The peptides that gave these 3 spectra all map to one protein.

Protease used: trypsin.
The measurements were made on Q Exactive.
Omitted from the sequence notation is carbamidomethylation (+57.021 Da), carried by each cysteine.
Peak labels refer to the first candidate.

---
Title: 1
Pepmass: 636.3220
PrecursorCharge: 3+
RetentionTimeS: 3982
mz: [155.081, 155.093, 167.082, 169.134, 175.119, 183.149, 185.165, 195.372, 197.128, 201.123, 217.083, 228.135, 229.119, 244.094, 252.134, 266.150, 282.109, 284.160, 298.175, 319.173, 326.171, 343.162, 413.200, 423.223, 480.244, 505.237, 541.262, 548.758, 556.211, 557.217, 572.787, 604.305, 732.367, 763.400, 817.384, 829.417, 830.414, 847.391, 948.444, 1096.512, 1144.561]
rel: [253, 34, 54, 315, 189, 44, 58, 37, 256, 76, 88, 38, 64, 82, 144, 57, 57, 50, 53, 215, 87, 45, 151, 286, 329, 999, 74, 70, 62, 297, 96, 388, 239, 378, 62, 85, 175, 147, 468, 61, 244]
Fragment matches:
m/z 175.12: y_1
m/z 319.17: y_3
m/z 505.24: y_5
m/z 604.31: y_6
m/z 732.37: y_7
m/z 847.39: y_8
m/z 948.44: y_9
m/z 1144.56: y_11
m/z 572.79: y_11++
m/z 155.08: b_2
m/z 252.13: b_3
m/z 480.24: b_5
m/z 763.40: b_8
m/z 169.13: int(VP-CO)
m/z 197.13: int(VP)
m/z 201.12: int(VT)
m/z 217.08: int(TD)
m/z 228.14: int(QV)
m/z 229.12: int(ID)
m/z 244.09: int(DQ)
m/z 266.15: int(PSV-H2O)
m/z 284.16: int(PSV)
m/z 298.18: int(PVT)
m/z 326.17: int(PID)
m/z 343.16: int(DQV)
m/z 423.22: int(PPID)
m/z 541.26: int(PVTDQ)
Plausible peptides:
1. GPPIDPSVPVTDQVGEGSR	confident, 99%

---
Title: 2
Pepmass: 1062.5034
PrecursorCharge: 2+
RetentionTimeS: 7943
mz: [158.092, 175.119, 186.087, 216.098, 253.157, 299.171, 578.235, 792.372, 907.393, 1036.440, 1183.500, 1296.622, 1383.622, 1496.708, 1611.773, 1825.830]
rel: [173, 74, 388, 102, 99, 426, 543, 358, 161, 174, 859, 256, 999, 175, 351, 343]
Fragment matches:
m/z 175.12: y_1
m/z 578.24: y_5
m/z 792.37: y_7
m/z 907.39: y_8
m/z 1036.44: y_9
m/z 1183.50: y_10
m/z 1383.62: y_12
m/z 1496.71: y_13
m/z 1825.83: y_16
m/z 186.09: b_2
m/z 299.17: b_3
m/z 158.09: a_2
m/z 216.10: int(NT)
Plausible peptides:
1. NAINTNLSIFEDTLGGCER	confident, 99%

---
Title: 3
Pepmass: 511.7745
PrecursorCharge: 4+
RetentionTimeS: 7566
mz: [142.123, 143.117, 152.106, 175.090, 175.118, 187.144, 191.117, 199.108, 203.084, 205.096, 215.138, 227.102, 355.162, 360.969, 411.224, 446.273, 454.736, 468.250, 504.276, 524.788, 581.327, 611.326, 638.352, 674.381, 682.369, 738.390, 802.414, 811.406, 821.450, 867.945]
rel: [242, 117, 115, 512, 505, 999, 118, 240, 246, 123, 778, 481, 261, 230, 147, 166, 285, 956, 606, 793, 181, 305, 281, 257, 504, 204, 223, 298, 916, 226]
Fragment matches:
m/z 175.12: y_1
m/z 821.45: y_7
m/z 411.22: y_7++
m/z 468.25: y_8++
m/z 524.79: y_9++
m/z 581.33: y_10++
m/z 638.35: y_11++
m/z 738.39: y_13++
m/z 802.41: y_14++
m/z 215.14: b_2
m/z 187.14: a_2
m/z 199.11: int(TP)
m/z 227.10: int(PE)
m/z 355.16: int(PEQ)
Plausible peptides:
1. LTPEQAENIINAAHRPNR	confident, 99%

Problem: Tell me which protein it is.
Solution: Uncharacterized protein (THAPSDRAFT_4819, B8C0D8, Thalassiosira pseudonana).

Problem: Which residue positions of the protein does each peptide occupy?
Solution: GPPIDPSVPVTDQVGEGSR (2-20), LTPEQAENIINAAHRPNR (222-239), NAINTNLSIFEDTLGGCER (259-277).

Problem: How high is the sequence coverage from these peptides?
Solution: Covered residues: 56/390 (14%).